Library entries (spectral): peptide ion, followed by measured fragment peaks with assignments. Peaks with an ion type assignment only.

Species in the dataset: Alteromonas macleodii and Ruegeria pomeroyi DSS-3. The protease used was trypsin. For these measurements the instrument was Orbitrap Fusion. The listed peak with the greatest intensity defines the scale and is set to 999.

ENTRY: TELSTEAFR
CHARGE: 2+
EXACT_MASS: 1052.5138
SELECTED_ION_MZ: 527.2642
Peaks
158.092	54 (y(1)-NH3)
173.128	56 (LS-CO internal)
175.119	210 (y(1))
191.117	33 (AF-CO internal)
201.124	62 (LS internal)
203.102	999 (a(2))
213.087	48 (b(2)-H2O)
219.113	37 (AF internal)
231.097	962 (b(2))
305.160	89 (y(2)-NH3)
322.187	60 (y(2))
326.170	32 (b(3)-H2O)
344.182	43 (b(3))
376.198	59 (y(3)-NH3)
389.168	42 (STEA internal)
393.224	234 (y(3))
505.239	37 (y(4)-NH3)
522.266	135 (y(4))
623.314	270 (y(5))
692.336	42 (y(6)-H2O)
693.326	30 (y(6)-NH3)
710.345	841 (y(6))
805.421	62 (y(7)-H2O)
823.430	964 (y(7))
934.461	33 (y(8)-H2O)
952.473	48 (y(8))
$$$$
Probability correct: 99%

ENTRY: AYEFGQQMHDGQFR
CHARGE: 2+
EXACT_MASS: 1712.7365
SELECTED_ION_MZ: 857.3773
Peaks
158.093	74 (y(1)-NH3)
175.119	450 (y(1))
186.087	336 (GQ internal)
207.113	969 (a(2))
235.108	815 (b(2))
257.124	59 (QQ internal)
293.113	139 (YE internal)
322.187	152 (y(2))
333.155	135 (FGQ internal)
364.150	446 (b(3))
461.212	61 (FGQQ internal)
507.267	999 (y(4))
565.247	115 (y(9)-NH3^2)
602.269	242 (y(10)^2)
622.293	392 (y(5))
667.296	100 (y(11)-NH3^2)
675.804	295 (y(11)^2)
731.321	142 (y(12)-H2O^2)
731.819	165 (y(12)-H2O^2 isotope)
740.324	90 (y(12)^2)
740.824	91 (y(12)^2 isotope)
759.352	540 (y(6))
821.857	61 (y(13)^2)
890.392	481 (y(7))
1000.433	73 (y(8)-H2O)
1001.425	142 (y(8)-NH3)
1018.450	372 (y(8))
1129.490	76 (y(9)-NH3)
1146.515	151 (y(9))
1203.532	515 (y(10))
1350.603	297 (y(11))
1479.638	144 (y(12))
$$$$
Probability correct: 99%

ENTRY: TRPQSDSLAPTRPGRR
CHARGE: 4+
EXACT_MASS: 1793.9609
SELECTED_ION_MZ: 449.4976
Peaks
157.109	107 (y(1)-H2O)
173.129	116 (SL-CO internal)
175.119	627 (y(1))
198.124	54 (PQ-CO internal)
201.124	59 (SL internal)
203.066	70 (SD internal)
226.119	135 (PQ internal)
241.130	418 (b(2)-NH3)
258.156	295 (b(2))
280.504	220 (y(7)^3)
304.183	122 (y(8)^3)
377.681	76 (b(7)-H2O^2)
386.683	75 (b(7)^2)
411.247	223 (y(7)-H2O^2)
411.742	332 (y(7)-NH3^2)
420.253	999 (y(7)^2)
428.180	117 (PQSD internal)
446.767	125 (y(8)-H2O^2)
447.261	218 (y(8)-NH3^2)
455.771	754 (y(8)^2)
483.268	249 (b(4))
485.293	54 (y(4))
503.803	78 (y(9)-NH3^2)
512.314	200 (y(9)^2)
546.819	77 (y(10)-H2O^2)
547.320	85 (y(10)-NH3^2)
547.817	95 (y(10)-NH3^2 isotope)
555.830	192 (y(10)^2)
570.304	99 (b(5))
613.341	98 (y(11)^2)
648.353	77 (y(12)-NH3^2)
656.855	50 (y(12)^2)
657.359	51 (y(12)^2 isotope)
665.387	87 (PTRPGR internal)
668.300	64 (b(6)-NH3)
685.325	319 (b(6))
744.369	58 (a(7))
754.345	196 (b(7)-H2O)
772.359	390 (b(7))
857.451	79 (a(8))
885.440	72 (b(8))
$$$$
Probability correct: 99%

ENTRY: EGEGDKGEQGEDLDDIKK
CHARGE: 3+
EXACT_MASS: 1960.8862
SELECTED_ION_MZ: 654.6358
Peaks
159.076	254 (a(2))
169.061	555 (b(2)-H2O)
187.071	755 (b(2))
201.123	299 (DL-CO internal)
229.118	191 (DL internal)
242.186	163 (IK internal)
257.197	141 (y(2)-H2O)
275.208	668 (y(2))
298.103	435 (b(3)-H2O)
302.098	239 (EGD internal)
315.166	102 (KGE internal)
344.145	280 (DLD internal)
355.125	167 (b(4)-H2O)
366.218	146 (y(6)^2)
388.292	453 (y(3))
392.659	102 (b(8)-H2O^2)
423.732	155 (y(7)^2)
459.171	300 (DLDD internal)
470.151	203 (b(5)-H2O)
479.249	131 (y(8)-H2O^2)
485.199	145 (b(10)-H2O^2)
503.319	427 (y(4))
516.765	123 (y(9)^2)
571.789	85 (y(10)-H2O^2)
572.276	178 (y(10)-NH3^2)
598.247	185 (b(6)-H2O)
618.346	818 (y(5))
648.632	136 (precursor-H2O^3)
673.282	86 (b(7))
731.430	582 (y(6))
737.873	120 (y(13)^2)
784.310	899 (b(8)-H2O)
815.388	108 (y(15)-NH3^2)
823.897	235 (y(15)^2)
846.456	999 (y(7))
912.370	149 (b(9)-H2O)
916.927	146 (y(17)^2)
969.391	127 (b(10)-H2O)
975.500	220 (y(8))
1014.509	109 (y(9)-H2O)
1032.520	674 (y(9))
1143.560	120 (y(10)-NH3)
1213.461	207 (b(12)-H2O)
1346.641	115 (y(12))
$$$$
Probability correct: 99%